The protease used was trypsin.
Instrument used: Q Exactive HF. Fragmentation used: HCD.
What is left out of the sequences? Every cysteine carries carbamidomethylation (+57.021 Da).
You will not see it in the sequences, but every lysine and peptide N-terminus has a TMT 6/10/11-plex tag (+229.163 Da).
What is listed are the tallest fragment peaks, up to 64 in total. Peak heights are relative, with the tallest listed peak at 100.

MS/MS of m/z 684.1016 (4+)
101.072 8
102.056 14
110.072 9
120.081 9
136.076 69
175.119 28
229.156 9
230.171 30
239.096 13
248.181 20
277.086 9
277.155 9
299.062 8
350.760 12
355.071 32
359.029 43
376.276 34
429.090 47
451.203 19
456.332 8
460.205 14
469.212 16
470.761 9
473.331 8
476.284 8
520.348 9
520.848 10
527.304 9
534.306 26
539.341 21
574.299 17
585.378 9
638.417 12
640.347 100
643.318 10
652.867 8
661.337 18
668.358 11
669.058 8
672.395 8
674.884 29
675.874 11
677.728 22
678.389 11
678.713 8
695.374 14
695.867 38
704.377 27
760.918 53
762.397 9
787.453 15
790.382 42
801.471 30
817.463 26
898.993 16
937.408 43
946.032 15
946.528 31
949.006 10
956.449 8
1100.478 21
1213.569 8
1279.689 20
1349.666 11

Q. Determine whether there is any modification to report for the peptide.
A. Yes; oxidation on M7.

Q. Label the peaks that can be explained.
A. {"101.07": "imm(Q)", "102.06": "imm(E)", "136.08": "imm(Y)", "175.12": "y1", "230.17": "whole tag", "277.09": "internal-EM(ox)", "277.16": "internal-YL", "534.31": "y7²⁺", "574.30": "b4", "640.35": "y9²⁺", "661.34": "b5", "695.37": "y10-H2O²⁺", "695.87": "y10-NH3²⁺", "704.38": "y10²⁺", "760.92": "y11²⁺", "790.38": "b6", "817.46": "y12²⁺", "898.99": "y13²⁺", "937.41": "b7", "1100.48": "b8", "1213.57": "b9", "1279.69": "y9"}

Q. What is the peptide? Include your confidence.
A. GGETSEM(ox)YLIQPDTSSKPYR - high, 99%

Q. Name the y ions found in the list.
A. y1, y7, y9, y10, y11, y12 and y13.

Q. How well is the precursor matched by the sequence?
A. Calculated m/z 684.1006 implies an error of +1.5 ppm.

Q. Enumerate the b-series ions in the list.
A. b4, b5, b6, b7, b8 and b9.

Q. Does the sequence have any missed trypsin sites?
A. No, none.